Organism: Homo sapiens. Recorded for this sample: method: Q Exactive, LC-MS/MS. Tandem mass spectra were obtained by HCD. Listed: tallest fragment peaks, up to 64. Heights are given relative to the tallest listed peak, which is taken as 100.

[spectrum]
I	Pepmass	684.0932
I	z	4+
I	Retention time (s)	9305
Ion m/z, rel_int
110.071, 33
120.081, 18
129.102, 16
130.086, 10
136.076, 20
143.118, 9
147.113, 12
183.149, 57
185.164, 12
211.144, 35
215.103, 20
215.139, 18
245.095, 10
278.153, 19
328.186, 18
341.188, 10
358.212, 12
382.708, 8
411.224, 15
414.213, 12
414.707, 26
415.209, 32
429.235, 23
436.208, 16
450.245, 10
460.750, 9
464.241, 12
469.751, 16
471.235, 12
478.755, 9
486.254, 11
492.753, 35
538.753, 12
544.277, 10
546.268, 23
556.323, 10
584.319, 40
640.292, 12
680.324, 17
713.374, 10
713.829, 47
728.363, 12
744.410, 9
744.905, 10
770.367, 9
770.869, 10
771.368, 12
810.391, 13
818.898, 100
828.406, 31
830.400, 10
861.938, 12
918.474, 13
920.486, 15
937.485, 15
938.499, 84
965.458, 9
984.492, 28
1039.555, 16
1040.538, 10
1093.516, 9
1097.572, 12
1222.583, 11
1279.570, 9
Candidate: IYHGIPM[Oxidation]VGIPLFADQHDNIAHMK - highly likely
Modifications: oxidation on M7 | Formula: C124H189N33O33S2 | Precursor error: -4.8 ppm | Bond coverage: 18 of 23 | Observed mass: 2732.344 Da
Peak labels: 818.90 is y14 2+ | 183.15 is int. IP-CO | 713.83 is y12 2+ | 584.32 is b5 | 211.14 is int. IP | 492.75 is b9 2+ | 110.07 is immonium H | 415.21 is y3 | 828.41 is b7 | 984.49 is b9 | 414.71 is b7 2+ | 546.27 is y14 3+ | 136.08 is immonium Y | 278.15 is y2 | 120.08 is immonium F | 129.10 is y1-H2O | 810.39 is b7-H2O | 414.21 is b3 | 358.21 is int. PLF | 538.75 is y9-NH3 2+ | 147.11 is y1 | 640.29 is y11 2+ | 1097.57 is b10 | 471.24 is b4 | 464.24 is b8 2+ | 771.37 is y13 2+ 2nd isotope | 486.25 is y4 | 245.10 is int. PM[Oxidation] | 556.32 is a5 | 544.28 is int. PLFAD | 341.19 is b6 2+ | 770.87 is y13 2+ isotope | 130.09 is y1-NH3 | 713.37 is y6 | 965.46 is y8 | 1279.57 is y11 | 770.37 is y13 2+ | 1093.52 is y9